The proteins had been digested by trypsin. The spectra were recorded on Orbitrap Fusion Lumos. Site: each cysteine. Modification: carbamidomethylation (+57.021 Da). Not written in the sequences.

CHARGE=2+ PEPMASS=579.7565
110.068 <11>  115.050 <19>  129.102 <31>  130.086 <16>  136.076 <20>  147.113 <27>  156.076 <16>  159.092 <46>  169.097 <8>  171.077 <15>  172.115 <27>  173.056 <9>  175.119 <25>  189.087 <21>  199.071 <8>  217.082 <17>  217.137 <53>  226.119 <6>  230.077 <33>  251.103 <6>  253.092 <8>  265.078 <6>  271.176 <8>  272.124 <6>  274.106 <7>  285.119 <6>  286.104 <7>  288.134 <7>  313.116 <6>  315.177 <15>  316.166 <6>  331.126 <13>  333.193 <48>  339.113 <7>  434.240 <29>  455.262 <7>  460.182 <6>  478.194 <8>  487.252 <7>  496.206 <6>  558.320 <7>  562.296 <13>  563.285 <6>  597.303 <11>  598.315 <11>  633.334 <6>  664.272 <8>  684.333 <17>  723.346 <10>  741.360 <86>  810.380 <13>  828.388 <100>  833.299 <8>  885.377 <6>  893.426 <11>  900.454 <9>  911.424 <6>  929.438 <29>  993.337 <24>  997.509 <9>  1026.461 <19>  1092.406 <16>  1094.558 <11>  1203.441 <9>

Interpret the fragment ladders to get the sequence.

Precursor m/z 579.7565, charge 2+, neutral mass 1157.498 Da.

y ions in order from the C-terminus, measured from water plus a proton (19.018):
y1 147.113: +128.095 = K
y2 333.193: +186.080 = W
y3 434.240: +101.047 = T
y4 597.303: +163.063 = Y
y5 684.333: +87.030 = S
y6 741.360: +57.027 = G
y7 828.388: +87.028 = S
y8 929.438: +101.050 = T
End of the y ladder to MH+: 229.07 = a gap that may be D + N (this step gives no order)

Reading from the N-terminal end, the b series starts at a proton (1.007):
b 115.050: +114.043 = tentatively N, or G + G
b 230.077: +115.027 = D
b 331.126: +101.049 = T

Putting the steps together: <gap 114.043>DTSGSYTWK. This is not a full sequence.

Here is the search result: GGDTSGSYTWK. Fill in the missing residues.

114.043: GG, 114.043 by calculation
The peptide's calculated mass is 1157.499 Da.

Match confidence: very high
Peak labels:
* 115.050 = b2+
* 129.102 = y1-H2O+
* 130.086 = y1-NH3+
* 136.076 = immonium Y
* 147.113 = y1+
* 159.092 = immonium W
* 171.077 = int. TS-H2O
* 173.056 = int. GD
* 189.087 = int. TS
* 199.071 = int. DT-H2O
* 217.082 = int. DT
* 230.077 = b3+
* 251.103 = int. SY
* 274.106 = int. GDT
* 288.134 = int. TW
* 313.116 = b4-H2O+
* 316.166 = y2-NH3+
* 331.126 = b4+
* 333.193 = y2+
* 434.240 = y3+
* 597.303 = y4+
* 684.333 = y5+
* 723.346 = y6-H2O+
* 741.360 = y6+
* 810.380 = y7-H2O+
* 828.388 = y7+
* 911.424 = y8-H2O+
* 929.438 = y8+
* 1026.461 = y9-H2O+